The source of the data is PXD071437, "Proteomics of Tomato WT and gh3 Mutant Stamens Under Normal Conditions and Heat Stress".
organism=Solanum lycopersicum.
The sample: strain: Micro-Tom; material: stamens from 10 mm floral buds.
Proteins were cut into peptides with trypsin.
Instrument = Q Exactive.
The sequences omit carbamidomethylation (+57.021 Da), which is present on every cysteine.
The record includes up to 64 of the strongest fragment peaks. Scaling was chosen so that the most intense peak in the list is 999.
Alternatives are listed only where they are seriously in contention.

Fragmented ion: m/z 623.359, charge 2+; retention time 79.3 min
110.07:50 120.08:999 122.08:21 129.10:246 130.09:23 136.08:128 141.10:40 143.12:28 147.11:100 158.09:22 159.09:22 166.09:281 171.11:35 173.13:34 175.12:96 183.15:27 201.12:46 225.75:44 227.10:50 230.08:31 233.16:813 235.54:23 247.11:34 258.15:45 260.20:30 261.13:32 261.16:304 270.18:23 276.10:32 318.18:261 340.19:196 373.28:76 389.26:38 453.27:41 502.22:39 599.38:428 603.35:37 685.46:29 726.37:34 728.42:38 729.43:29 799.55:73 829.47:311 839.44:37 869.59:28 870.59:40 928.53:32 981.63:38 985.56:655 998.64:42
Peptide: FLGVTEPELLK
Probability: 99%
Not ruled out: nothing close
Mods: none
Theoretical neutral mass: 1244.7016 Da
Intensity explained: 78%
Bonds covered: 8 of 10
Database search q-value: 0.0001
Measured neutral mass: 1244.703 Da
Stretches of unproven order: F1-L2, P7-E8
Peak labels:
110.07 50 ?
120.08 999 immonium F
122.08 21 ?
129.10 246 y1-H2O
130.09 23 y1-NH3
136.08 128 ?
141.10 40 ?
143.12 28 int LG-CO
147.11 100 y1
158.09 22 ?
159.09 22 ?
166.09 281 ?
171.11 35 int LG
173.13 34 int VT-CO
175.12 96 ?
183.15 27 ?
201.12 46 int VT
225.75 44 ?
227.10 50 int EP
230.08 31 ?
233.16 813 a2
235.54 23 ?
247.11 34 ?
258.15 45 int GVT
260.20 30 y2
261.13 32 ?
261.16 304 b2
270.18 23 int LGV
276.10 32 ?
318.18 261 b3
340.19 196 int PEL
373.28 76 y3
389.26 38 ?
453.27 41 int PELL
502.22 39 ?
599.38 428 y5
603.35 37 ?
685.46 29 ?
726.37 34 ?
728.42 38 y6
729.43 29 ?
799.55 73 ?
829.47 311 y7
839.44 37 ?
869.59 28 ?
870.59 40 ?
928.53 32 y8
981.63 38 ?
985.56 655 y9
998.64 42 ?